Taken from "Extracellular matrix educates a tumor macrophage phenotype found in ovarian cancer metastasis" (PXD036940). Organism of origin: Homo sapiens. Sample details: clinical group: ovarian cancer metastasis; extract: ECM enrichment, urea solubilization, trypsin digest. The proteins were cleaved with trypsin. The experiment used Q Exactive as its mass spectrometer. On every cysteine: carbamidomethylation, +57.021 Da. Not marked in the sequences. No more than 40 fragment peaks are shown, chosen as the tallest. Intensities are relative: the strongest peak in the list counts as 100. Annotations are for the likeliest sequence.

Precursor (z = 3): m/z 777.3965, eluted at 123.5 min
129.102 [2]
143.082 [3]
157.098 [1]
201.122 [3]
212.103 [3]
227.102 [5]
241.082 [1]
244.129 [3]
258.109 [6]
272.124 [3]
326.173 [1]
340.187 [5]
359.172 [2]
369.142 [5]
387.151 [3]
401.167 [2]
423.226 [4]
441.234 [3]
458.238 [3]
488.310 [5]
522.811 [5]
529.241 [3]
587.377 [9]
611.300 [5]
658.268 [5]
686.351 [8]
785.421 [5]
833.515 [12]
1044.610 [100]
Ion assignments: 488.310 = y4+; 587.377 = y5+; 833.515 = y7+; 1044.610 = y9+; 522.811 = y9++; 143.082 = b1+; 272.124 = b2+; 401.167 = b3+; 658.268 = b5+; 129.102 = y1-H2O+; 244.129 = a2+; 212.103 = int(PN); 227.102 = int(EP); 258.109 = int(EQ); 340.187 = int(PEL); 359.172 = int(PNF); 369.142 = int(EEQ-H2O); 387.151 = int(EEQ); 441.234 = int(PELT); 458.238 = int(PNFV); 686.351 = int(PNFVVE)
Assignment: (carb)-VEEQEPELTSTPNFVVEVIK
Match confidence: possible, 40%